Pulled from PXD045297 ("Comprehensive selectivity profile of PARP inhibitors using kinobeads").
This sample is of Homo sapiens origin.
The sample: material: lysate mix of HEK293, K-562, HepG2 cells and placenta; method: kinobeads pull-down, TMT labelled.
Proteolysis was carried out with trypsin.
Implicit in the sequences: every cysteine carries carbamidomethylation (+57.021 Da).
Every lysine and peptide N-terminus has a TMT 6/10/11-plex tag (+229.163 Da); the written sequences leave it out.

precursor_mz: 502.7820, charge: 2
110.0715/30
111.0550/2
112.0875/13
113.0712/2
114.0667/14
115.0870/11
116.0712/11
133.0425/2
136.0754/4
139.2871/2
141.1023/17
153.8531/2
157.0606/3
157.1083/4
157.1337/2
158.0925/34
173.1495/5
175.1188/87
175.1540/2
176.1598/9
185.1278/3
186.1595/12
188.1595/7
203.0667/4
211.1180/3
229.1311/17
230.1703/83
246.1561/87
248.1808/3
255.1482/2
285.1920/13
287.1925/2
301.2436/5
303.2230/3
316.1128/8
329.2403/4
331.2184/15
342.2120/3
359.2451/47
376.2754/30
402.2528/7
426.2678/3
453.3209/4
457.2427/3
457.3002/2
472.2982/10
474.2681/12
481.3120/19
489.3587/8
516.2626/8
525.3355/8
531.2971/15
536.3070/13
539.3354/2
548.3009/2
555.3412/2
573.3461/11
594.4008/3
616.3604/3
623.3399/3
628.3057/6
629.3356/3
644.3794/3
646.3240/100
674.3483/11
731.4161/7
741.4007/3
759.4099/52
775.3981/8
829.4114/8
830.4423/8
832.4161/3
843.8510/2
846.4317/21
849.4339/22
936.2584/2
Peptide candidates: {"TAEDLAR": "highly likely, 95%"}
Calculated monoisotopic mass: 1003.5501 Da
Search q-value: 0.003
Protein: Death-associated protein kinase 1 (DAPK1, P53355)
Protein positions: 645-651
Organism: Homo sapiens
Observed mass: 1003.549 Da
Annotated peaks: 646.3240 (b(4)) | 175.1188 (y(1)) | 246.1561 (y(2)) | 230.1703 (whole tag) | 759.4099 (b(5)) | 158.0925 (y(1)-NH3) | 229.1311 (y(2)-NH3) | 531.2971 (b(3)) | 331.2184 (b(1)) | 112.0875 (Imm-R-NH3) | 474.2681 (y(4)) | 674.3483 (y(6)) | 830.4423 (b(6)) | 316.1128 (internal-AED) | 731.4161 (a(5)) | 402.2528 (b(2)) | 157.1083 (y(1)-H2O) | 185.1278 (internal-LA) | 457.2427 (y(4)-NH3) | 741.4007 (b(5)-H2O) | 303.2230 (a(1)) | 342.2120 (y(3)-NH3) | 157.1337 (internal-LA-CO)